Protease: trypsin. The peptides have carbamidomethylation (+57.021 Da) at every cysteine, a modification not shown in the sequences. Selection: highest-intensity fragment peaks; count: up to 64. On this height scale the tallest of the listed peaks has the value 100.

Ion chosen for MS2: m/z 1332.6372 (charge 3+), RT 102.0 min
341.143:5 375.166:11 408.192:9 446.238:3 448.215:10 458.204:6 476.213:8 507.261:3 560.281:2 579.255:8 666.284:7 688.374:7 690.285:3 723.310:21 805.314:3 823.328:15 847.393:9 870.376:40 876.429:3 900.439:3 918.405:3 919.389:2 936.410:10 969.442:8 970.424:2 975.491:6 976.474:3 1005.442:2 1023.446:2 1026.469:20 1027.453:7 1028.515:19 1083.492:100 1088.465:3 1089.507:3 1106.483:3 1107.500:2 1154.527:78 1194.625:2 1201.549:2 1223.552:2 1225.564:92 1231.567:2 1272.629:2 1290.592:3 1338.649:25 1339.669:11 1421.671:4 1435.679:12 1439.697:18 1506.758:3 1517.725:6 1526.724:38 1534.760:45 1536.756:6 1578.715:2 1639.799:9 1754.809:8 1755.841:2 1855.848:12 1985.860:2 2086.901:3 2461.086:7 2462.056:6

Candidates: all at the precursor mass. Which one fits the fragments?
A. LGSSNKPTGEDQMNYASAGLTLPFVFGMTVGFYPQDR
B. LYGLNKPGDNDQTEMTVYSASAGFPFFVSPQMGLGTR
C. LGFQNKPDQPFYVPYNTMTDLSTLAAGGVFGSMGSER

Answer: C (LGFQNKPDQPFYVPYNTMTDLSTLAAGGVFGSMGSER).

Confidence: 0.99
Interpreted peaks:
ion	m/z
int PDQ	341.14
int PYN	375.17
int PFY	408.19
b4	446.24
y4	448.22
y9-H2O++	476.21
int PFYV	507.26
b5	560.28
y5	579.26
y6	666.28
b6	688.37
y7	723.31
y8	870.38
y9	969.44
y10	1026.47
b9	1028.52
y11	1083.49
y12	1154.53
y13	1225.56
y24++	1231.57
b11	1272.63
y14	1338.65
b25++	1421.67
b12	1435.68
y15	1439.70
b13-NH3	1517.73
y16	1526.72
b13	1534.76
y17	1639.80
y18	1754.81